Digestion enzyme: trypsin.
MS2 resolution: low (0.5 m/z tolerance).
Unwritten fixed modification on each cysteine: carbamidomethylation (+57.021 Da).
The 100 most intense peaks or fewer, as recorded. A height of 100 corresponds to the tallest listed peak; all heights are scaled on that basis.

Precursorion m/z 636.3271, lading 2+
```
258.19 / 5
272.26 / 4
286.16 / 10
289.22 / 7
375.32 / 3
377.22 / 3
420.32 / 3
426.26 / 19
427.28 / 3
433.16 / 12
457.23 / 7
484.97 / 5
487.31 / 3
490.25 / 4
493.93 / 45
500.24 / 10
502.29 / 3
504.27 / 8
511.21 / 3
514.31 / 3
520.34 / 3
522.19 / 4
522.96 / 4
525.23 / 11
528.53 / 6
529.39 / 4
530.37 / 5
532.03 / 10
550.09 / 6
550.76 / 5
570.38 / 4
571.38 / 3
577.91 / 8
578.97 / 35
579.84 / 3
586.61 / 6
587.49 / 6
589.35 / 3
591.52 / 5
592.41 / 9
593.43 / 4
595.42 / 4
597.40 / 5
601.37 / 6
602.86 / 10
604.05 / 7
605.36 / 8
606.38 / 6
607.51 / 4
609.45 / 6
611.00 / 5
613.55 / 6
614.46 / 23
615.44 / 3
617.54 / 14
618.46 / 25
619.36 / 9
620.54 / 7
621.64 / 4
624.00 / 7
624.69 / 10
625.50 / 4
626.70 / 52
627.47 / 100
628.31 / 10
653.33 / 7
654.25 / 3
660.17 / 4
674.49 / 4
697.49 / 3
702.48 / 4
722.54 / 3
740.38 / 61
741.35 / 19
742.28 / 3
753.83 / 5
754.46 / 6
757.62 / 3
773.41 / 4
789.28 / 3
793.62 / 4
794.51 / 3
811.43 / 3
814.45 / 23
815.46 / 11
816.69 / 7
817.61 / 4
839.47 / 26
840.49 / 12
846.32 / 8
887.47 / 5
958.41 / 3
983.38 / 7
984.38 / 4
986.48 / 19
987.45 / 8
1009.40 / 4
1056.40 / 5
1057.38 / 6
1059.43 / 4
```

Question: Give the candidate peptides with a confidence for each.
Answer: DGIFVSQVHNR (prob. 99%)

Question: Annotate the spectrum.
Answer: p-18^2 627.47 | y6 740.38 | y8^2 493.93 | y10^2 578.97 | y7 839.47 | y8 986.48 | y3 426.26 | y6+i 741.35 | y7+i 840.49 | b4 433.16 | y4 525.23 | b3 286.16 | y8+i 987.45 | b8 846.32 | y5 653.33 | y2 289.22 | b6-18 601.37 | a3 258.19 | y3+i 427.28 | y5+i 654.25 | b5-18 514.31

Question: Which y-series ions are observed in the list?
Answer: y2, y3, y4, y5, y6, y7, y8 and y10.

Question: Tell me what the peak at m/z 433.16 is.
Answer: For m/z 433.16, the assignment is b4: the first 4 residues (DGIF), charge 1+.

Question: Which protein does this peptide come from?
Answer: PDZ domain-containing protein (A0A8W8IEU5), residues 180 to 190; number of other genes with the same peptide: 1.

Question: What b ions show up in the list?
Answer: b3, b4 and b8.